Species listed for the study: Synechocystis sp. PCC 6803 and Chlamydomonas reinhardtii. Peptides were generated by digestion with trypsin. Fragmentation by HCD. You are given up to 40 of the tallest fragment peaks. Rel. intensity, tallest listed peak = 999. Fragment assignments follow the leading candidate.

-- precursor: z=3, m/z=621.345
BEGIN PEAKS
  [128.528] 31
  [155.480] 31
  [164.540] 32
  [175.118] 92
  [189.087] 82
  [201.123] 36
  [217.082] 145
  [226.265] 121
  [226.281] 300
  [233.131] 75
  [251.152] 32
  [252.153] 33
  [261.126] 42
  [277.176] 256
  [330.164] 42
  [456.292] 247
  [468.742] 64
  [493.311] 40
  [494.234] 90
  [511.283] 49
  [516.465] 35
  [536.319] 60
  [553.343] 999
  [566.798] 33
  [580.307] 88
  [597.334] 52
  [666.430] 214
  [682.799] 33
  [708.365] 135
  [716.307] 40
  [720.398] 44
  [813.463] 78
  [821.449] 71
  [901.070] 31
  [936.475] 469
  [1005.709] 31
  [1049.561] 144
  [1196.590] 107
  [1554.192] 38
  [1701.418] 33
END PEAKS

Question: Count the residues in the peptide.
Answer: A total of 16 residues.

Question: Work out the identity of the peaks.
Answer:
  175.118 y1
  456.292 y4
  553.343 y5
  277.176 y5++
  666.430 y6
  813.463 y7
  217.082 b2
  330.164 b3
  580.307 b5
  708.365 b6
  821.449 b7
  936.475 b8
  468.742 b8++
  1049.561 b9
  1196.590 b10
  536.319 y5-NH3
  189.087 a2
  233.131 int. IM[Oxidation]-CO
  251.152 int. LH
  261.126 int. IM[Oxidation]
  494.234 int. HQLD

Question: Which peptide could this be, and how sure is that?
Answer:
1) SEILHQLDIM[Oxidation]LPPALR (confidence 0.99)